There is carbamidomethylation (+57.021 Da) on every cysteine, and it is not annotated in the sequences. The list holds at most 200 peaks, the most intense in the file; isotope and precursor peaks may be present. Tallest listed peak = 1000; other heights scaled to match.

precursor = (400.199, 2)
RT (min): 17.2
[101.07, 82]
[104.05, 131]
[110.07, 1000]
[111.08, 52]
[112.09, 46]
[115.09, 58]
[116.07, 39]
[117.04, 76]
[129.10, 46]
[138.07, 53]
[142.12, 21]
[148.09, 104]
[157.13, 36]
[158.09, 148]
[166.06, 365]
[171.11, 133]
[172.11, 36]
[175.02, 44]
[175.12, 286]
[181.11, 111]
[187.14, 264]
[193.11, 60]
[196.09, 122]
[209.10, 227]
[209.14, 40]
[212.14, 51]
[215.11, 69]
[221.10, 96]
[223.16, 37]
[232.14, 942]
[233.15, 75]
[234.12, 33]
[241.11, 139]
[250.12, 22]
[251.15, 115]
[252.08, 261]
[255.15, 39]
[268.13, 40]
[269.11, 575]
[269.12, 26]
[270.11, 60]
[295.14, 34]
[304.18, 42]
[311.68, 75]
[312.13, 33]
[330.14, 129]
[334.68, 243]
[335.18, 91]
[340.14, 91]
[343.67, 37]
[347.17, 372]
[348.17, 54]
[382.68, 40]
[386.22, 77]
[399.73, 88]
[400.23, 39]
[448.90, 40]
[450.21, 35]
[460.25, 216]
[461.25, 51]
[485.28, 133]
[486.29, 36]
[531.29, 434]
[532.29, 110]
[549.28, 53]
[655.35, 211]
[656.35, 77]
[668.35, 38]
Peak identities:
mz,ion
104.05,imm. M
110.07,imm. H
111.08,imm. H M+1
112.09,imm. R-NH3
158.09,y1-NH3
175.12,y1
181.11,int(HA-CO)
209.10,int(HA)
215.11,y2-NH3
232.14,y2
233.15,y2 M+1
241.11,a2
269.11,b2
270.11,b2 M+1
330.14,y3-NH3
334.68,y6++
335.18,y6++ M+1
340.14,b3
347.17,y3
348.17,y3 M+1
460.25,y4
461.25,y4 M+1
531.29,y5
532.29,y5 M+1
668.35,y6
Likeliest peptide: MHAIN[Deamidated]GR
Probability correct: 99%
Mods: deamidation on N5; Matched intensity: 63%; Residues the ladder does not order: none

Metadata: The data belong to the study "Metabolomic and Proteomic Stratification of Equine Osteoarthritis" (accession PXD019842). Sample origin: Equus caballus. Sample conditions: material: synovial fluid; extract: native (no depletion). The digesting enzyme was trypsin. The experiment used Q Exactive as its mass spectrometer.